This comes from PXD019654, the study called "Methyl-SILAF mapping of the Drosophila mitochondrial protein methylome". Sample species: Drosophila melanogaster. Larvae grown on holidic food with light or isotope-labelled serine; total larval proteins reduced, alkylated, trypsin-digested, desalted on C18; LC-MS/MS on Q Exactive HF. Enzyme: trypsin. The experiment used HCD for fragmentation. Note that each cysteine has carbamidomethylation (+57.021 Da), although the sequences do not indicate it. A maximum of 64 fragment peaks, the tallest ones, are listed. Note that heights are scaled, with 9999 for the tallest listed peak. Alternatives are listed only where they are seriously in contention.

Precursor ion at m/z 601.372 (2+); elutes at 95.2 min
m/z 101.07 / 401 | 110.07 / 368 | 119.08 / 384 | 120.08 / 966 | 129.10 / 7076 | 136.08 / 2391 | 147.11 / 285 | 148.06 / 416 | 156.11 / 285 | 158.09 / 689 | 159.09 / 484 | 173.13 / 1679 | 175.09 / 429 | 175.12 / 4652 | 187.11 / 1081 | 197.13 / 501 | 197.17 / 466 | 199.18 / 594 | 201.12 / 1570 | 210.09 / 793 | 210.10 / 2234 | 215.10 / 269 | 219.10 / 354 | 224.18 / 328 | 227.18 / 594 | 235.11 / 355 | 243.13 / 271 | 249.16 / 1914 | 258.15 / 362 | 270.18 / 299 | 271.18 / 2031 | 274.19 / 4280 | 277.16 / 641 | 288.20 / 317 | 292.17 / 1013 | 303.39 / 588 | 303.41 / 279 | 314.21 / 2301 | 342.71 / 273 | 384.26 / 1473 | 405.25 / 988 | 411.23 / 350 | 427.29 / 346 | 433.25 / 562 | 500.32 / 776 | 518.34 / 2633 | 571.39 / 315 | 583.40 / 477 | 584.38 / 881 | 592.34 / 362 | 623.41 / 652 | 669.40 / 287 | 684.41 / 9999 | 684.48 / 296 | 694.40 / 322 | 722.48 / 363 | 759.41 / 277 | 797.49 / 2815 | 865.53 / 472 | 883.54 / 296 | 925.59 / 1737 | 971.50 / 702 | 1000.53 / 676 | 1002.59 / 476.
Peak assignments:
175.12	y1
274.19	y2
684.41	y6
342.71	y6++
797.49	y7
925.59	y8
277.16	b2
405.25	b3
518.34	b4
158.09	y1-NH3
500.32	b4-H2O
249.16	a2
187.11	int. VD-CO
197.13	int. PV
215.10	int. VD
292.17	int. YK
411.23	int. PVVD
136.08	Imm-Y
Best match: IYKLPVVDVR, confident, 99%
Modifications: none
Formula: C57H96N14O14
Calculated mass: 1200.7230 Da
Cleavages seen: 5 of 9
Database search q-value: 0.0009
Protein: Large ribosomal subunit protein uL23m (mRpL23, Q9W021)
Residues: 59-68
Observed mass: 1200.729 Da